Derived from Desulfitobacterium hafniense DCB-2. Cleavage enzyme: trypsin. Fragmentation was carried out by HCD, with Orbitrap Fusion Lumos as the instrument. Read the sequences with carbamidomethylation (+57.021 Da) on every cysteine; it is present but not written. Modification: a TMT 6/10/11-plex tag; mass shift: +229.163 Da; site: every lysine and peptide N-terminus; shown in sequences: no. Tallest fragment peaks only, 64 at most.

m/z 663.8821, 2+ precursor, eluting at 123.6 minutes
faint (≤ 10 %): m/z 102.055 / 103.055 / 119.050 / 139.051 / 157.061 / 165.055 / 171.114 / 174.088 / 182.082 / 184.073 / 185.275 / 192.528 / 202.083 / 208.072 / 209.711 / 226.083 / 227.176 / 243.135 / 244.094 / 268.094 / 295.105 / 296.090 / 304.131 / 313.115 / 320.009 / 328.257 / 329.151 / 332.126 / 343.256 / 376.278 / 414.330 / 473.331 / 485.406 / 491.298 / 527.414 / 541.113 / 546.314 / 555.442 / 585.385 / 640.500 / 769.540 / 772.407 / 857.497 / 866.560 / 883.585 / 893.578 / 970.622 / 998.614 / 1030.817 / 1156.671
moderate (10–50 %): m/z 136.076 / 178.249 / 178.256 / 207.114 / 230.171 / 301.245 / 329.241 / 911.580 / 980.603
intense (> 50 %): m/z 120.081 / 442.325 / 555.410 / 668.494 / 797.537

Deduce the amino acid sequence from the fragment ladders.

From precursor m/z 663.8821 and charge 2+, the neutral mass comes to 1325.750 Da.

b ions: N-terminus first, starting mass one proton (1.007):
b1 329.241: +328.234 = V with the terminal +229.16
b2 442.325: +113.084 = L/I
b3 555.410: +113.085 = L/I
b4 668.494: +113.084 = L/I
b5 797.537: +129.043 = E
b6 911.580: +114.043 = N
b7 998.614: +87.034 = S
Remaining mass between the last b ion and MH+ - H2O: 310.13 = possibly F + Y

Putting the steps together: VLLLENS<gap 310.13>. This is not a full sequence. Mass does not tell L from I, so L stands for either.

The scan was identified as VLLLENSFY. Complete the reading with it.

310.13 Da is FY, whose residues add up to 310.132.
Its calculated mass is 1325.743 Da, and the precursor gives 1325.750.

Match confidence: 99%
Peaks accounted for: [(102.055, "imm. E"), (120.081, "imm. F"), (136.076, "imm. Y"), (174.088, "int NS-CO"), (182.082, "y1"), (184.073, "int NS-H2O"), (202.083, "int NS"), (226.083, "int EN-H2O"), (227.176, "int LL"), (230.171, "cleaved tag"), (243.135, "int LE"), (244.094, "int EN"), (301.245, "a1"), (329.151, "y2"), (329.241, "b1"), (414.330, "a2"), (442.325, "b2"), (527.414, "a3"), (555.410, "b3"), (640.500, "a4"), (668.494, "b4"), (769.540, "a5"), (797.537, "b5"), (883.585, "a6"), (893.578, "b6-H2O"), (911.580, "b6"), (970.622, "a7"), (980.603, "b7-H2O"), (998.614, "b7")]